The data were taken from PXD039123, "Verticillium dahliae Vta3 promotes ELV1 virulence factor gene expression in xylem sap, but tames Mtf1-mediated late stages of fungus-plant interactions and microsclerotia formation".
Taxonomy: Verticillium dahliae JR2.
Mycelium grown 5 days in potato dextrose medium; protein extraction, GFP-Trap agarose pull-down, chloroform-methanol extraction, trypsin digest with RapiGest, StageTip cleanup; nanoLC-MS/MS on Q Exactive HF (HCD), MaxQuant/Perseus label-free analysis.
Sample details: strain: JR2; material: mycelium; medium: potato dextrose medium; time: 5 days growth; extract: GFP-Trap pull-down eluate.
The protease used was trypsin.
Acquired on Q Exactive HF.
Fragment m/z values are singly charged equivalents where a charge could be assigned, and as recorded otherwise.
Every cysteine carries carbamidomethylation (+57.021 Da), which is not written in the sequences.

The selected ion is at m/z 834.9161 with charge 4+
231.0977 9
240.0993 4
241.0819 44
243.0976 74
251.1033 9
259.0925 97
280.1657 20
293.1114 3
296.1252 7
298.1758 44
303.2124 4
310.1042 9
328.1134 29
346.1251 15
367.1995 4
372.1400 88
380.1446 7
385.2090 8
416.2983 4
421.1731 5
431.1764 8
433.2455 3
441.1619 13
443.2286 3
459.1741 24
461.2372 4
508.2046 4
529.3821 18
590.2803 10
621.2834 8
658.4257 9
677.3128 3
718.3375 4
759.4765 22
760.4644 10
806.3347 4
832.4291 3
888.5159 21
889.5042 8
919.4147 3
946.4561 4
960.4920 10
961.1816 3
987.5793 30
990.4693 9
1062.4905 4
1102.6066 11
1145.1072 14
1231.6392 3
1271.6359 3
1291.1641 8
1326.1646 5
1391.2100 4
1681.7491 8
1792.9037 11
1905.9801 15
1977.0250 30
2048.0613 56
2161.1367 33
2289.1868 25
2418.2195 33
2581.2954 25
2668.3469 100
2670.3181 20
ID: [+42.0106]-AEESPISYEQLAAIEREFEDVETEIIRK
Confidence: very strong
Calculated mass: 3335.6409 Da; Mass error: -1.7 ppm; Share of listed intensity explained: 89%; Bond coverage: 23 of 27; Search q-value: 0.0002; Organism: Verticillium dahliae; Neutral mass: 3335.635 Da; Residues whose order the peaks leave open: A1-E2, R16-F18, R27-K28
Interpreted peaks:
231.0977 → ET internal
241.0819 → EE-H2O internal
243.0976 → b2
251.1033 → SY internal
259.0925 → EE internal
280.1657 → SPI-H2O internal
293.1114 → YE internal
298.1758 → SPI internal
303.2124 → y2
328.1134 → EES-H2O internal
346.1251 → EES internal
372.1400 → b3
380.1446 → SYE internal
385.2090 → SPIS internal
416.2983 → y3
421.1731 → YEQ internal
431.1764 → a4
441.1619 → b4-H2O
459.1741 → b4
461.2372 → PISY internal
508.2046 → SYEQ internal
529.3821 → y4
590.2803 → PISYE internal
658.4257 → y5
718.3375 → PISYEQ internal
759.4765 → y6
832.4291 → y13 2+
888.5159 → y7
919.4147 → b8
987.5793 → y8
1102.6066 → y9
1145.1072 → y19 2+
1231.6392 → y10
1291.1641 → y21 2+
1326.1646 → y22-NH3 2+
1391.2100 → y23 2+
1792.9037 → y14
1905.9801 → y15
1977.0250 → y16
2048.0613 → y17
2161.1367 → y18
2289.1868 → y19
2418.2195 → y20
2581.2954 → y21
2668.3469 → y22